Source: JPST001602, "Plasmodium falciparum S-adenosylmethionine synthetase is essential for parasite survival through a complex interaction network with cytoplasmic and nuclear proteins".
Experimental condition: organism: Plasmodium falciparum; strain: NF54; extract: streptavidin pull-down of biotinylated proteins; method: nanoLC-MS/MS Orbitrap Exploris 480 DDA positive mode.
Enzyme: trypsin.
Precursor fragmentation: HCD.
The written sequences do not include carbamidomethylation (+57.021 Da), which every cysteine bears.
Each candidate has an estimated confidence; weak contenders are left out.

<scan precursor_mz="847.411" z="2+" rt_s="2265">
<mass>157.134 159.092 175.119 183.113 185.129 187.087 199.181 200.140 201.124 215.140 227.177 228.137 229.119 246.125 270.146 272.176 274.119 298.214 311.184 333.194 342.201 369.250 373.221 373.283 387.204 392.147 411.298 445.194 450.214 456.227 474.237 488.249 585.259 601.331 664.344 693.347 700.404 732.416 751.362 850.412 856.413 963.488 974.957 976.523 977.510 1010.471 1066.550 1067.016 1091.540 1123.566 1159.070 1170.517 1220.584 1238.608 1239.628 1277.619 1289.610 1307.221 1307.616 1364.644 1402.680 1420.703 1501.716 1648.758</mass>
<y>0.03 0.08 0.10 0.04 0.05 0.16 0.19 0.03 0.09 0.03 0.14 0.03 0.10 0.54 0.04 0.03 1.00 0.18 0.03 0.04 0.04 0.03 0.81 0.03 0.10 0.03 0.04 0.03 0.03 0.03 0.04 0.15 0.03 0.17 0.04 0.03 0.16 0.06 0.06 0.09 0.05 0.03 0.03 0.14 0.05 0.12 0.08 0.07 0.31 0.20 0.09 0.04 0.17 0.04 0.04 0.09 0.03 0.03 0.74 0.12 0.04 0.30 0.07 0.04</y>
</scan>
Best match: SWLSEDEFVLDPTR (0.99)
Formula: C76H112N18O26; Calculated mass: 1692.7995 Da; Share of listed intensity explained: 63%; Backbone bonds with an ion: 9 of 13; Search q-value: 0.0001; Neutral mass: 1692.807 Da
Annotation: 274.12 (b2+); 373.22 (y3+); 1307.62 (y11+); 246.13 (a2+); 1091.54 (y9+); 1420.70 (y12+); 601.33 (y5+); 1220.58 (y10+); 700.40 (y6+); 488.25 (y4+); 175.12 (y1+); 387.20 (b3+); 201.12 (int LS); 159.09 (immonium W); 1402.68 (y12-H2O+); 474.24 (b4+); 183.11 (int LS-H2O); 392.15 (int DEF); 445.19 (int LSED); 456.23 (b4-H2O+); 1289.61 (y11-H2O+)
Further peaks fit a co-eluting peptide: EVNDLGPIYGFQWR (2+, m/z 847.42): 229.12 (b2+); 693.35 (y5+); 856.41 (y6+); 1066.55 (y8+); 1123.57 (y9+)